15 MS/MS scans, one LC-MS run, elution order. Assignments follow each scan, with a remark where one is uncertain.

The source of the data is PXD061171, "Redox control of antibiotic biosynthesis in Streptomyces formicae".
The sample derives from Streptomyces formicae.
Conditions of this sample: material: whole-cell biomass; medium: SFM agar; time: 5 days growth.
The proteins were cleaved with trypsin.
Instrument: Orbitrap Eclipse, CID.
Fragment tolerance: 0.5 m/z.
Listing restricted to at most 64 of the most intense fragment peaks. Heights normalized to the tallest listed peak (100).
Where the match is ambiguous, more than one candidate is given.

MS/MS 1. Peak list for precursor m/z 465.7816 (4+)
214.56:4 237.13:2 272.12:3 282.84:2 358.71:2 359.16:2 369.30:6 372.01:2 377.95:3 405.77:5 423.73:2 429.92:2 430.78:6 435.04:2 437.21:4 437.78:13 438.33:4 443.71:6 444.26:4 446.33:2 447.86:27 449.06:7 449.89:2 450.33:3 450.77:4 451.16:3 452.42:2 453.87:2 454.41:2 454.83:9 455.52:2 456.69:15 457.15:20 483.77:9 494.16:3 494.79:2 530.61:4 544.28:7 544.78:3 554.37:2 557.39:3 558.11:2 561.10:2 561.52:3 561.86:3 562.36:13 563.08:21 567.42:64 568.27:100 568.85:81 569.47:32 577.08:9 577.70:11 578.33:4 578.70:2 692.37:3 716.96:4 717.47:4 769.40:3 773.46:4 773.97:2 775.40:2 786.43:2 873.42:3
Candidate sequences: {"[+304.2071]-K[+304.2071]HISGTAERPR": "probable"}
Formula: C68[13C]14H140N22[15N]4O22; Share of listed intensity explained: 5%; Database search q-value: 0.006
Interpreted peaks: {"272.12": "y2", "437.21": "y8²⁺", "562.36": "y10²⁺", "716.96": "b8²⁺", "786.43": "y7", "873.42": "y8"}

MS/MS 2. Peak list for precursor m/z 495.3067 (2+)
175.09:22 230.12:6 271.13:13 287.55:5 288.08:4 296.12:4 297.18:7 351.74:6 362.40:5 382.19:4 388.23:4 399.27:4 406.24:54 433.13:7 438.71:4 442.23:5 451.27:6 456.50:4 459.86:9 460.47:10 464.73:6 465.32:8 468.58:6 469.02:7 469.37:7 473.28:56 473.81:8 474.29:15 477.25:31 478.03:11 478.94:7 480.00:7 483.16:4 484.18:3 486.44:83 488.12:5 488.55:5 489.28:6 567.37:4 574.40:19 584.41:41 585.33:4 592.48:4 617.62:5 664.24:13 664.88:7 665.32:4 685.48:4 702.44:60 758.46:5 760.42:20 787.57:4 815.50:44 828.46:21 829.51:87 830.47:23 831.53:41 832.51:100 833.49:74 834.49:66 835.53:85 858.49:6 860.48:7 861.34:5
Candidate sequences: {"[+304.2071]-TAPAGIR": "possible"}
Interpreted peaks: {"175.09": "y1", "271.13": "y2-NH3", "399.27": "y4-NH3", "406.24": "b1", "477.25": "b2", "486.44": "prec-H2O²⁺", "567.37": "y6-NH3", "574.40": "b3", "584.41": "y6", "585.33": "y6 M+1", "702.44": "b5", "815.50": "b6"}

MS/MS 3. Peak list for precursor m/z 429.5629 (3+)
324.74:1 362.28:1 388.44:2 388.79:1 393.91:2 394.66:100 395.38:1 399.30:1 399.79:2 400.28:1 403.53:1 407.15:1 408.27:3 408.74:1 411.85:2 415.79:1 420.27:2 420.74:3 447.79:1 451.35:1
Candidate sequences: no reliable match

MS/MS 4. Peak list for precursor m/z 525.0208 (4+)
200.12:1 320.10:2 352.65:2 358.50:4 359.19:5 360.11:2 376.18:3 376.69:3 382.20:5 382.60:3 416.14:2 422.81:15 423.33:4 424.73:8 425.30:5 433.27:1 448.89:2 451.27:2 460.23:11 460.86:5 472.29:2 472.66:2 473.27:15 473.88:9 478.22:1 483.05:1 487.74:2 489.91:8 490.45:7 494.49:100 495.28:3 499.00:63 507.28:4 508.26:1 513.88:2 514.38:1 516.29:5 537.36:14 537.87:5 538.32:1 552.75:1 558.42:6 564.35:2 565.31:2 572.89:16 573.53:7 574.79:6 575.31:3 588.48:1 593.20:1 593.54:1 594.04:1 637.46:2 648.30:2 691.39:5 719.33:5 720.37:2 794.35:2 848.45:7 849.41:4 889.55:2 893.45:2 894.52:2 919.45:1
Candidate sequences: none found

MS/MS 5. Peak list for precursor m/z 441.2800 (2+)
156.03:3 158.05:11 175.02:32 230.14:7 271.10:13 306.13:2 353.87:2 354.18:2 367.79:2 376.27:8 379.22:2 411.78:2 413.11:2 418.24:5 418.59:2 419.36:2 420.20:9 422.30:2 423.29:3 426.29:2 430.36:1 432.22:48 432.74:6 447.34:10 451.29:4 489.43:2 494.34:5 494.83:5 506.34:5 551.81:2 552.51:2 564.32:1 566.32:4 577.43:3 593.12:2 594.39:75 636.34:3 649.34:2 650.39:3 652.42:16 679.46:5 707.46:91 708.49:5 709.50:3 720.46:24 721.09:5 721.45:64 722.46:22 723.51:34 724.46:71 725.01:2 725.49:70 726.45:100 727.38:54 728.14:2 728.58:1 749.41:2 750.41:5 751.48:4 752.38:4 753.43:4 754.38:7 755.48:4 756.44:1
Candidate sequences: not identified

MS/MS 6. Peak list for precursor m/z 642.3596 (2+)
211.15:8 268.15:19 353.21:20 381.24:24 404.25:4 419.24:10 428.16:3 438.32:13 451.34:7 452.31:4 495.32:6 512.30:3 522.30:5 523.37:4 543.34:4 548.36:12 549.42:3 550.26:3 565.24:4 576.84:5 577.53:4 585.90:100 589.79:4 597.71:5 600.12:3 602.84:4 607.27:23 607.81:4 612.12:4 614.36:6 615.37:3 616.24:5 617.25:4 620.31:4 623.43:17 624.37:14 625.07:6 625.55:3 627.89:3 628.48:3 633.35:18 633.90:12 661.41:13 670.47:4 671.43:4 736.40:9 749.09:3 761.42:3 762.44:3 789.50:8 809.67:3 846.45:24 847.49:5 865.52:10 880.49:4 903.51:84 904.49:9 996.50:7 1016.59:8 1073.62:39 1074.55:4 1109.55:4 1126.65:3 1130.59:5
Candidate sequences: unknown

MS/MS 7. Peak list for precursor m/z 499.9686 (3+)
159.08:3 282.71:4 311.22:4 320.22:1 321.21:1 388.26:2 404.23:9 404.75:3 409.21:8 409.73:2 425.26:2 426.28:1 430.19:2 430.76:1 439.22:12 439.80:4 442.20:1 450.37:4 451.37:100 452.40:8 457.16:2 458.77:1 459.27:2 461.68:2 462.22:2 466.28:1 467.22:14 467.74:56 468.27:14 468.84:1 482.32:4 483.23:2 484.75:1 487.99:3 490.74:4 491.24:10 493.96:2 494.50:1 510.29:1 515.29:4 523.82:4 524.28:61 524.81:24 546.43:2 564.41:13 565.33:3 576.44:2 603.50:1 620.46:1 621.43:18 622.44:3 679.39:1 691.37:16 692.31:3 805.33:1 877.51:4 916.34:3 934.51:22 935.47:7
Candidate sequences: {"[+304.2071]-QMQLELK[+304.2071]": "unlikely", "[+304.2071]-MAPSSVGIK[+304.2071]": "unlikely"}
Interpreted peaks (best match): {"404.23": "y4²⁺", "451.37": "y1", "452.40": "y1 M+1", "467.74": "b5²⁺ or y5²⁺", "515.29": "b6-H2O²⁺", "524.28": "b6²⁺", "564.41": "y2", "565.33": "y2 M+1", "934.51": "b5 or y5"}

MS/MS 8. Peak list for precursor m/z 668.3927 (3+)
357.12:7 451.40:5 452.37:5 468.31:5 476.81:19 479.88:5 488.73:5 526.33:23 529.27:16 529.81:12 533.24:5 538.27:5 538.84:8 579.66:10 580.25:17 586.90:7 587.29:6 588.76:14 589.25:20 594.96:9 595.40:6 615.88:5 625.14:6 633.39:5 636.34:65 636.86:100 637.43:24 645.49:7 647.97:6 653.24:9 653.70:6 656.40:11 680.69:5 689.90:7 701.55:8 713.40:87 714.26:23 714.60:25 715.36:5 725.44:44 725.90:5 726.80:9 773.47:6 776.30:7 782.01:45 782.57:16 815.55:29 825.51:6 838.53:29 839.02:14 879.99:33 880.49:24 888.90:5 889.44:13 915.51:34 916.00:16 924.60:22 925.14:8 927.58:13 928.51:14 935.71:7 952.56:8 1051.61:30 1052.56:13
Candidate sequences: not identified

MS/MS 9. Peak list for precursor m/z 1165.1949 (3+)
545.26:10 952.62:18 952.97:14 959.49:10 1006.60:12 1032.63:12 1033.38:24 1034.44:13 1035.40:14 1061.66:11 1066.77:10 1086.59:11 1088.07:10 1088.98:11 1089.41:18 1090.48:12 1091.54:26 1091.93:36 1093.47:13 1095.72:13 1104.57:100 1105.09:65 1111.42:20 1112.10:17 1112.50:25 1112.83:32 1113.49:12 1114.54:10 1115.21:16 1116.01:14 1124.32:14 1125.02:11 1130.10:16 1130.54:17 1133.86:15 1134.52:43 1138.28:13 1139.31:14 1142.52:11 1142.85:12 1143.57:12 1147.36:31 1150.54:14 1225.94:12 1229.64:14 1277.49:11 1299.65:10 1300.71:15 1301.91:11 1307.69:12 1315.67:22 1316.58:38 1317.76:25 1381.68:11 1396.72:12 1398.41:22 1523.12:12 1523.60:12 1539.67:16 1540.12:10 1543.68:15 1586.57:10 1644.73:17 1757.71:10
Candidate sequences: unknown

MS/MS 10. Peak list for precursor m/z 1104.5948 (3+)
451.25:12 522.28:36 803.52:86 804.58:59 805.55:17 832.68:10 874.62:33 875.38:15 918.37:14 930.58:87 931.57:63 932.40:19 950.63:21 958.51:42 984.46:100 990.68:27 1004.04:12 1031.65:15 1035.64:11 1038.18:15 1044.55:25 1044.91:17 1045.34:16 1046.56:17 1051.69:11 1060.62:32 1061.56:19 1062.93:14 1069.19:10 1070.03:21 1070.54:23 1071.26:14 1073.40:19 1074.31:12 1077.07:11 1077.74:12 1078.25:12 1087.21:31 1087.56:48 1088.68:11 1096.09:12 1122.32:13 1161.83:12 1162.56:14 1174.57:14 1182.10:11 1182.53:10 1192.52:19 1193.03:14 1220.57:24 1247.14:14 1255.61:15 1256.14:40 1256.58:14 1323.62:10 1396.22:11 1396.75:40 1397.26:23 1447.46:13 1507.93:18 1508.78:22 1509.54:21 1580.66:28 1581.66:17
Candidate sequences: {"[+304.2071]-IGVAGEVPFGYIDENGEVTGEAPAIAK[+304.2071]": "probable"}
Formula: C137[13C]14H237N31[15N]4O47; Share of listed intensity explained: 30%; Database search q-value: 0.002
Interpreted peaks: {"451.25": "y1", "522.28": "y2", "803.52": "y5", "874.62": "y6", "930.58": "b7", "931.57": "b7 M+1", "950.63": "y16-H2O²⁺", "1060.62": "y8", "1061.56": "y8 M+1", "1070.03": "y18²⁺", "1174.57": "b9", "1255.61": "b22²⁺", "1507.93": "b12"}

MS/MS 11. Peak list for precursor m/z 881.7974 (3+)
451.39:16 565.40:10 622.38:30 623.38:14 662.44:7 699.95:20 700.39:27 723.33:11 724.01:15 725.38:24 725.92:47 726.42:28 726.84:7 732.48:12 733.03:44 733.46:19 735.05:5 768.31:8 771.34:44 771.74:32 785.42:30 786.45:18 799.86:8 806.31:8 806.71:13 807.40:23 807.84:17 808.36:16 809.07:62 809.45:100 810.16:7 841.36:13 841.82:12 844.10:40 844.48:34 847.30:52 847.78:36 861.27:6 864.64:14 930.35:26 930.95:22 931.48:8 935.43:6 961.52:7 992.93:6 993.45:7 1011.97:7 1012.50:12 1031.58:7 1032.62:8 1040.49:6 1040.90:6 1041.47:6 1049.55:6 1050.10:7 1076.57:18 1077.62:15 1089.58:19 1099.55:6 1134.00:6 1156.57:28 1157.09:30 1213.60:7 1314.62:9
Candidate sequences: {"[+304.2071]-WVEELGGM[+15.9949]NLYFVYGNK[+304.2071]": "probable"}
Formula: C111[13C]14H185N23[15N]4O33S; Share of listed intensity explained: 18%; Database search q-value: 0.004
Interpreted peaks: {"451.39": "y1", "565.40": "y2", "622.38": "y3", "623.38": "y3 M+1", "725.38": "b10²⁺", "785.42": "y4", "786.45": "y4 M+1", "807.40": "b11²⁺", "841.82": "y12²⁺", "930.35": "b13²⁺", "961.52": "b5", "1031.58": "y6"}

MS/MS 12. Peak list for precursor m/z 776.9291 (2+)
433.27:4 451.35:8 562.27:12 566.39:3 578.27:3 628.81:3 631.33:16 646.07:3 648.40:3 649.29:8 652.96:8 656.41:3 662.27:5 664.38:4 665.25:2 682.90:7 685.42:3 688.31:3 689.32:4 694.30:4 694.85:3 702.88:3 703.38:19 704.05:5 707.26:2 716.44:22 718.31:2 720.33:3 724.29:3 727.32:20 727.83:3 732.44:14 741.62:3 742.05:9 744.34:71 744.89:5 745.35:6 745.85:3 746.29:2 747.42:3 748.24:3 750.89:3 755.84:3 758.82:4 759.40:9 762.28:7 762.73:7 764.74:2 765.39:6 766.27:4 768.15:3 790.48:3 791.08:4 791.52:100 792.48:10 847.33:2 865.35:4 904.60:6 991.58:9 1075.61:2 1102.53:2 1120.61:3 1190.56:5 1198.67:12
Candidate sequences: unknown

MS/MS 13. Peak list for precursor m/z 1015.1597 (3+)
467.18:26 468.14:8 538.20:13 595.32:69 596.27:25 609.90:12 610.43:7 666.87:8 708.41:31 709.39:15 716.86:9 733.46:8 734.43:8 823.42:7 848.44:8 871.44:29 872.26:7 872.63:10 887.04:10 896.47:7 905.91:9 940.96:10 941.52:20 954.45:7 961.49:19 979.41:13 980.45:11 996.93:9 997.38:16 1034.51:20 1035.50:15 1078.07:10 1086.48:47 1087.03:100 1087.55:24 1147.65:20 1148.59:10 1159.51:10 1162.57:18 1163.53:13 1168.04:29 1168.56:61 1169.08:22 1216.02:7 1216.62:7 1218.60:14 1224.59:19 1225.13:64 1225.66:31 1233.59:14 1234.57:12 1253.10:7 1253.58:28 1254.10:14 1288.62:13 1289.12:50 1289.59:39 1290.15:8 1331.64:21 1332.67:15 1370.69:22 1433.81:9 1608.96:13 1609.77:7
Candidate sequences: no confident match

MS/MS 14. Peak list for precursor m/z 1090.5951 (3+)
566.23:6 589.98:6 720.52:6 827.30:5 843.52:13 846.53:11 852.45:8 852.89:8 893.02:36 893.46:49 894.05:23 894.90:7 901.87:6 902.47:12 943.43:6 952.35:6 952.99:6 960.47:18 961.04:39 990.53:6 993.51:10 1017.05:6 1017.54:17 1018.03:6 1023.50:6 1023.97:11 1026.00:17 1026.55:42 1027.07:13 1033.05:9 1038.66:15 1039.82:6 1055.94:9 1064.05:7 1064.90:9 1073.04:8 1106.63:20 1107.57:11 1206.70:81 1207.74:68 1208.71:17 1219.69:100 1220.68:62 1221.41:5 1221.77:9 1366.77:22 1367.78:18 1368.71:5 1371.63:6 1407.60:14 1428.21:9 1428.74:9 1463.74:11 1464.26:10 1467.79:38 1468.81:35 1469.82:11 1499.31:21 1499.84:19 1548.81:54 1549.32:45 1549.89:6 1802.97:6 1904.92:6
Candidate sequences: {"[+304.2071]-NVMATGDILPTGQTVTC[+57.0215]PAPVAELLAAVR": "probable"}
Formula: C136[13C]7H242N36[15N]2O44S2; Share of listed intensity explained: 60%; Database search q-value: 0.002
Interpreted peaks: {"720.52": "b4", "843.52": "b14-H2O²⁺", "852.89": "b14²⁺", "893.02": "b15-H2O²⁺", "902.47": "b15²⁺", "943.43": "b16-H2O²⁺", "952.99": "b16²⁺", "993.51": "b7", "1017.05": "y20-H2O²⁺", "1023.50": "b17-H2O²⁺", "1026.55": "y20²⁺", "1038.66": "y10", "1039.82": "y10 M+1", "1106.63": "b8", "1107.57": "b8 M+1", "1206.70": "y12", "1207.74": "y12 M+1", "1219.69": "b9", "1220.68": "b9 M+1", "1366.77": "y13", "1367.78": "y13 M+1", "1428.21": "b25²⁺", "1463.74": "b26²⁺", "1467.79": "y14", "1468.81": "y14 M+1", "1548.81": "b28²⁺", "1802.97": "b15"}

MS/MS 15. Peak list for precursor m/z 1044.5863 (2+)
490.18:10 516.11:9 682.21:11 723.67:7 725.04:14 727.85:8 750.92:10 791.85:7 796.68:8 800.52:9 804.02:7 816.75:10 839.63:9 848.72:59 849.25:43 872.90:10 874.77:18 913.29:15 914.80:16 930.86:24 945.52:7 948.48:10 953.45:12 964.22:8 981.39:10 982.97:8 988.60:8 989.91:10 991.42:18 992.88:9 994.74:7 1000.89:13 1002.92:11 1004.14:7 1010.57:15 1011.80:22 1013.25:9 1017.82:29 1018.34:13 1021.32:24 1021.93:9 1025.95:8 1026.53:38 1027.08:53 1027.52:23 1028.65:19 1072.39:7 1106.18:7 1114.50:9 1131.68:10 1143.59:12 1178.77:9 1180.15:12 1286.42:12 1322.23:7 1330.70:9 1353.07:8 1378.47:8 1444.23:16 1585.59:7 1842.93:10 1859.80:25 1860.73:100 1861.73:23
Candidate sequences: not identified